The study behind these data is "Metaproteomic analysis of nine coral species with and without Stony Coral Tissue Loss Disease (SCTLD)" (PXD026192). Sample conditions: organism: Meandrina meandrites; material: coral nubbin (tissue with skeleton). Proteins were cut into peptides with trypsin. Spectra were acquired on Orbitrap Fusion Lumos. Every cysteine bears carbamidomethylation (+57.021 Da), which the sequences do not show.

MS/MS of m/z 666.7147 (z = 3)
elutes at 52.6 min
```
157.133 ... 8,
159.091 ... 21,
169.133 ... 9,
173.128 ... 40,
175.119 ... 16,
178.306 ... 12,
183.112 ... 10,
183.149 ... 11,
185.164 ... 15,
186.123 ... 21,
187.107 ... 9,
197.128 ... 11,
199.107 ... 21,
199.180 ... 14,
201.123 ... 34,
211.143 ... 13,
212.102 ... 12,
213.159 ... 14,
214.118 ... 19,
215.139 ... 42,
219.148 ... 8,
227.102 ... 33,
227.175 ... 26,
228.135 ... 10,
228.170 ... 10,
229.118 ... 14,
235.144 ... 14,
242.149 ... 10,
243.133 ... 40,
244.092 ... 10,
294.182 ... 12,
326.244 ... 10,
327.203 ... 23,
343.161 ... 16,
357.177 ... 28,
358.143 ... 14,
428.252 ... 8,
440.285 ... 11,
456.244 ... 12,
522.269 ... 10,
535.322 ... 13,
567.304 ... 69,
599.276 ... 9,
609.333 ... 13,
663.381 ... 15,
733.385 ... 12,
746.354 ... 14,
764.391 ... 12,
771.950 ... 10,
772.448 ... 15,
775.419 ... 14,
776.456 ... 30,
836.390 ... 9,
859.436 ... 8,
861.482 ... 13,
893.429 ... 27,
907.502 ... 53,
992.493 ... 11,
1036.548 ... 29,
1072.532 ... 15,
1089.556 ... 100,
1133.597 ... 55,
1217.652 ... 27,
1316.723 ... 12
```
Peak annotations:
- y2, 294.182
- y4, 522.269
- y6, 764.391
- y7, 893.429
- y8, 992.493
- y9, 1089.556
- y10, 1217.652
- y10^2, 609.333
- y11, 1316.723
- y13^2, 771.950
- b2, 243.133
- b3, 357.177
- b4, 456.244
- y9-NH3, 1072.532
- a2, 215.139
- a4, 428.252
- int VLL, 326.244
- int NVL, 327.203
- int ENV, 343.161
- int NVLL, 440.285
- y13^2 isotope, 772.448
Possible identities:
1. IENVLLVKPVELQ[+0.9840]NNFK | likely
2. IENVLLVKPVELQN[+0.9840]NFK | long shot
3. IENVLLVKPVELQNN[+0.9840]FK | long shot
The fragments leave the site open.